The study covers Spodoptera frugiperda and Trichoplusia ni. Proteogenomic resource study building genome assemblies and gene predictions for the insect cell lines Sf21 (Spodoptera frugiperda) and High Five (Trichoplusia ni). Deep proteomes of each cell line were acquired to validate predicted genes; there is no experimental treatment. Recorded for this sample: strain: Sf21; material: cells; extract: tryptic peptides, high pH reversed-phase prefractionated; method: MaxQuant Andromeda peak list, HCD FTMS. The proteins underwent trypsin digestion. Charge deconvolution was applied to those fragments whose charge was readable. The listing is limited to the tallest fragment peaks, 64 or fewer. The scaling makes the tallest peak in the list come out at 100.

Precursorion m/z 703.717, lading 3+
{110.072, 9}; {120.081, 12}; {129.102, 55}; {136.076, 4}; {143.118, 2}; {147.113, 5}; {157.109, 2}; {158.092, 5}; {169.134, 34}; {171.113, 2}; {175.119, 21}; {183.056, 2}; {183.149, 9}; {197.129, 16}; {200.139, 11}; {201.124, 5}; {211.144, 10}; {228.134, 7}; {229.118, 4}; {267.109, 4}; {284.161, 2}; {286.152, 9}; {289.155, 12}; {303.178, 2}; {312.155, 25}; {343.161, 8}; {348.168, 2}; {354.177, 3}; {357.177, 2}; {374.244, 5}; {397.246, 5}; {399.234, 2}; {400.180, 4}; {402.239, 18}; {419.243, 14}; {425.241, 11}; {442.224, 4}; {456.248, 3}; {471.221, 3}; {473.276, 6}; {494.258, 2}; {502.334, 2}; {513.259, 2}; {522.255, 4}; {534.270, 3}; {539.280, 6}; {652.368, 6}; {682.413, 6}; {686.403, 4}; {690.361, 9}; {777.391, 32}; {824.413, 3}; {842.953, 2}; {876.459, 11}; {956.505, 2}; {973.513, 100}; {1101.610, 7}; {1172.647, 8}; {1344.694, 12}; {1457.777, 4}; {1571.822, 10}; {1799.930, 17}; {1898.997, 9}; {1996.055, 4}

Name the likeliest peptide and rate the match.
IPVDINLGDAKPVSGVDMIR (confidence 99%)

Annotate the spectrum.
| m/z | ion |
|---|---|
| 143.118 | internal LG-CO |
| 157.109 | y1-H2O |
| 158.092 | y1-NH3 |
| 169.134 | internal PV-CO |
| 171.113 | internal LG |
| 175.119 | y1 |
| 183.149 | a2 |
| 197.129 | internal PV |
| 200.139 | internal AK |
| 201.124 | internal DI-CO |
| 211.144 | b2 |
| 228.134 | internal IN |
| 229.118 | internal DI |
| 284.161 | internal PVS |
| 312.155 | internal PVD |
| 343.161 | internal DIN |
| 357.177 | internal LGDA |
| 397.246 | a4 |
| 400.180 | internal NLGD |
| 419.243 | y3 |
| 425.241 | b4 |
| 442.224 | internal VDIN |
| 456.248 | internal DINL |
| 534.270 | y4 |
| 539.280 | internal PVDIN |
| 652.368 | b6 |
| 690.361 | y6 |
| 777.391 | y7 |
| 842.953 | y16 2+ |
| 876.459 | y8 |
| 973.513 | y9 |
| 1101.610 | y10 |
| 1172.647 | y11 |
| 1344.694 | y13 |
| 1457.777 | y14 |
| 1571.822 | y15 |
| 1799.930 | y17 |
| 1898.997 | y18 |
| 1996.055 | y19 |

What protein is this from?
Iron-sulfur clusters transporter ABCB7, mitochondrial (LOC118282276, A0A9R0DLM6, Spodoptera frugiperda), residues 85 to 104.

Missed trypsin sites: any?
No missed cleavages.

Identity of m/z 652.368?
m/z 652.368 = b6; the first 6 residues (IPVDIN), charge 1+.